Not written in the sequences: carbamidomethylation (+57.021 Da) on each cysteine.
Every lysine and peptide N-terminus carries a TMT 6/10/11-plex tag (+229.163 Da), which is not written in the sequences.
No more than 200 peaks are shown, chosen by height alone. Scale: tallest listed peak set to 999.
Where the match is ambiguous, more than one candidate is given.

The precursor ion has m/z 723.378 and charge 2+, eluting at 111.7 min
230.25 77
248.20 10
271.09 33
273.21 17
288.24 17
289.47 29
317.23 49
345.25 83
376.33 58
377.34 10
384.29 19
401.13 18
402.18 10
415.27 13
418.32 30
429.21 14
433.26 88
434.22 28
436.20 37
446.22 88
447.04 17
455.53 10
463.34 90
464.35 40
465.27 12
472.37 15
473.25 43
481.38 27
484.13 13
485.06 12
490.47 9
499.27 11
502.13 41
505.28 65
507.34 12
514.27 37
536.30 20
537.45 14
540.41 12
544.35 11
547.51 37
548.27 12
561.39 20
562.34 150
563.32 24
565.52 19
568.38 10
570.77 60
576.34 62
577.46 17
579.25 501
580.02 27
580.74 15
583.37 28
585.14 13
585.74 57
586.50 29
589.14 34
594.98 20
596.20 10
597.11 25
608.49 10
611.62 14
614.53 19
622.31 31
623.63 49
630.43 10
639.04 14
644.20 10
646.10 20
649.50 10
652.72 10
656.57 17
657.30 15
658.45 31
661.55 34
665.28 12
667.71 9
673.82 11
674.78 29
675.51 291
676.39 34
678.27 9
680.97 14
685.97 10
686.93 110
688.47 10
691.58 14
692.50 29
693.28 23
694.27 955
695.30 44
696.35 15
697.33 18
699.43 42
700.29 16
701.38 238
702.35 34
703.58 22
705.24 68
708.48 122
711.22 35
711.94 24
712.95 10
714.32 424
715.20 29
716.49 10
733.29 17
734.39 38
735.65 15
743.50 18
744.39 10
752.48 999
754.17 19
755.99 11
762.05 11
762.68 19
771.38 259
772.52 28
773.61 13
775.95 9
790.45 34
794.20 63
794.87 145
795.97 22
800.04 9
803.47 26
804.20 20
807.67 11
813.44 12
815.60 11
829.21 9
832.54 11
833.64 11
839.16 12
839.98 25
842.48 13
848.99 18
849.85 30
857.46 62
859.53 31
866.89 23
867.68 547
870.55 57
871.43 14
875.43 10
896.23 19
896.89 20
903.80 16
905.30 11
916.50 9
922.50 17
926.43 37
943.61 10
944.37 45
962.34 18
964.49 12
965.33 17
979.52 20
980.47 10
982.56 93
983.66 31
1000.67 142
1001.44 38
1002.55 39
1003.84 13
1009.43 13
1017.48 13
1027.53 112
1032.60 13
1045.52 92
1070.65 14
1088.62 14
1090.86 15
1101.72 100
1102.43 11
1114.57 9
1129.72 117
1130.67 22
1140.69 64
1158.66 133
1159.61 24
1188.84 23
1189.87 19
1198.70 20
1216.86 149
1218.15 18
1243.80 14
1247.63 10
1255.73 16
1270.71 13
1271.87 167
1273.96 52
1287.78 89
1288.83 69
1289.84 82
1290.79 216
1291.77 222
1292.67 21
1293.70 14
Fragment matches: 317.23 is b1; 446.22 is b2-H2O; 447.04 is b2-H2O iso1; 561.39 is b3-H2O; 562.34 is b3-NH3; 563.32 is b3-NH3 iso1; 579.25 is b3; 694.27 is b4; 695.30 is b4 iso1; 714.32 is p-H2O++; 734.39 is y6-H2O; 752.48 is y6; 857.46 is b5; 867.68 is y7; 926.43 is b6-H2O; 944.37 is b6; 982.56 is y8; 983.66 is y8 iso1; 1027.53 is b7-H2O; 1045.52 is b7; 1129.72 is y9; 1140.69 is b8-H2O; 1158.66 is b8; 1159.61 is b8 iso1; 1271.87 is b9
Best hit: SFDDYSTLLR, 99%
PTMs: only the fixed ones | Chemical formula: C62[13C]4H101N14[15N]O21 | Theoretical neutral mass: 1444.7401 Da | Matched intensity: 45% | Organism: Paratrimastix pyriformis | Measured neutral mass: 1444.741 Da

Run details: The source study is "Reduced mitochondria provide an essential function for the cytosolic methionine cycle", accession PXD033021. The material is from Paratrimastix pyriformis. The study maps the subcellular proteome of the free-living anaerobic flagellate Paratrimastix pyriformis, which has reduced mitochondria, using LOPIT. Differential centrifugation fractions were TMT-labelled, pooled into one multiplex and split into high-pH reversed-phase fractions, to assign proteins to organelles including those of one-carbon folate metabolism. The sample: material: cells; tmt channels: differential centrifugation subcellular fractions (LOPIT). The peptides come from proteins digested with trypsin. Instrument: Orbitrap Fusion; fragmentation: CID. MS2 resolution: low (0.5 m/z tolerance).